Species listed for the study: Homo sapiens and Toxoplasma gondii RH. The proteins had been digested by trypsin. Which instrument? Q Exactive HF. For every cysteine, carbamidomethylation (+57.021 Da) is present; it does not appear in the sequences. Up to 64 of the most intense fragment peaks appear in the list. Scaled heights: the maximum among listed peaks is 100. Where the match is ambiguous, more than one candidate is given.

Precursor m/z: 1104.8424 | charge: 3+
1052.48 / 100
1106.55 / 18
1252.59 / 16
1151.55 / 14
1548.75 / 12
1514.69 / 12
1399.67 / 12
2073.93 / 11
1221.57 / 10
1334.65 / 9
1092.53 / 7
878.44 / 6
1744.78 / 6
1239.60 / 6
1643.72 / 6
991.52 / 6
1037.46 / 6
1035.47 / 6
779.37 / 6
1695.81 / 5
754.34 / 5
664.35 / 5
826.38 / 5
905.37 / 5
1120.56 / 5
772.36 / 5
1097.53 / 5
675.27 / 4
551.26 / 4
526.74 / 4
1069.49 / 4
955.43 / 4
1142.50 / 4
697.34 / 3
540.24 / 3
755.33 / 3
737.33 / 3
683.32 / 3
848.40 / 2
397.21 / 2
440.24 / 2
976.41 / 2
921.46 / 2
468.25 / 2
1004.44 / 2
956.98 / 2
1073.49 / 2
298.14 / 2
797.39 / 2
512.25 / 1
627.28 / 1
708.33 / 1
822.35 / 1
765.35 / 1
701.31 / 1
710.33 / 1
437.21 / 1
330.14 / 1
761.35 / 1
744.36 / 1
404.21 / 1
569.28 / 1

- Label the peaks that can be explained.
  298.14 = internal-PAE | 330.14 = b4 | 397.21 = internal-PAEV | 440.24 = y4 | 468.25 = internal-PAEVA | 526.74 = y9++ | 540.24 = b7-NH3 | 569.28 = y5 | 627.28 = b8-NH3 | 675.27 = internal-PMTTED | 697.34 = y6 | 701.31 = b9 | 754.34 = b10-H2O | 755.33 = b10-NH3 | 772.36 = b10 | 826.38 = y7 | 955.43 = y8 | 1035.47 = y9-NH3 | 1037.46 = y18++ | 1052.48 = y9 | 1069.49 = b13 | 1151.55 = y10 | 1239.60 = b15 | 1252.59 = y11 | 1399.67 = y12 | 1514.69 = y13 | 1643.72 = y14 | 1744.78 = y15 | 2073.93 = y18

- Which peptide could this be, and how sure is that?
  SGNAGGLSGAPAEVAPMTTEDFTVPEEQEAGHR (99%)

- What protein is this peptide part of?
  Prefoldin subunit superfamily protein (TGVEG_257490, A0A125YJT7, Toxoplasma gondii), residues 88 to 120; it is shared, with other genes numbering 1.

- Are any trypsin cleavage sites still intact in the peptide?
  Zero.

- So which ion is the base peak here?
  m/z 1052.48 is identified as y9, representing the last 9 residues (PEEQEAGHR), charge 1+.